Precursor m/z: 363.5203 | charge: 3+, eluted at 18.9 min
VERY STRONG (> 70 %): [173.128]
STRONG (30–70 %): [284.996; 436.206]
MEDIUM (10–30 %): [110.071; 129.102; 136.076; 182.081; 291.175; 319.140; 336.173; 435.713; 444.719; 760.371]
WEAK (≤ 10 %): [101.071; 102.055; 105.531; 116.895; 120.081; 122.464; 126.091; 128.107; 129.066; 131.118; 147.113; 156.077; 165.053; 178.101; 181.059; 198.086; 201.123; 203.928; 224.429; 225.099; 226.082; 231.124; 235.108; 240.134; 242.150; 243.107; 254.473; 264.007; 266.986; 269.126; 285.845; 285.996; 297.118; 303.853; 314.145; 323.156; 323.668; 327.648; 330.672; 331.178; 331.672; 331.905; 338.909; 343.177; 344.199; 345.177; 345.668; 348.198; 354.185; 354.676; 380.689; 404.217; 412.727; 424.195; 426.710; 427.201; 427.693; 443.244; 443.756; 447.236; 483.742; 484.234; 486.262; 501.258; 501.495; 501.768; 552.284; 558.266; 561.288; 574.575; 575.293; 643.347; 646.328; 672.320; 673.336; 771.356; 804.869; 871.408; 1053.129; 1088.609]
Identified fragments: a2 at 173.13, y7-NH3^2 at 436.21, y2 at 319.14, imm. Y at 136.08, imm. H at 110.07, y1 at 182.08, y6 at 760.37, y7^2 at 444.72, y3 at 447.24, imm. Q at 101.07, y5 at 646.33, b2 at 201.12, internal LQ at 242.15, y8^2 at 501.26, internal QNA at 314.15, y5^2 at 323.67, y4 at 575.29, y6^2 at 380.69, internal QN at 243.11, y7-NH3 at 871.41, y4-NH3 at 558.27
Sequence: SLQNAQKHY (secure)
Mods: none
Chemical formula: C47H73N15O15
Share of listed intensity explained: 49%
Backbone bonds with an ion: 8 of 8
Source protein: Structural maintenance of chromosomes protein 1A (SMC1A, Q14683)
Location: 318-326
Taxon: Homo sapiens
Precursor neutral mass: 1087.539 Da

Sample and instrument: The sample comes from Homo sapiens. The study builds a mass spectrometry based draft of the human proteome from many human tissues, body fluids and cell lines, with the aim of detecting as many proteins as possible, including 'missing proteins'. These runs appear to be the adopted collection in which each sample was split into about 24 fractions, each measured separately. Fragmented using HCD.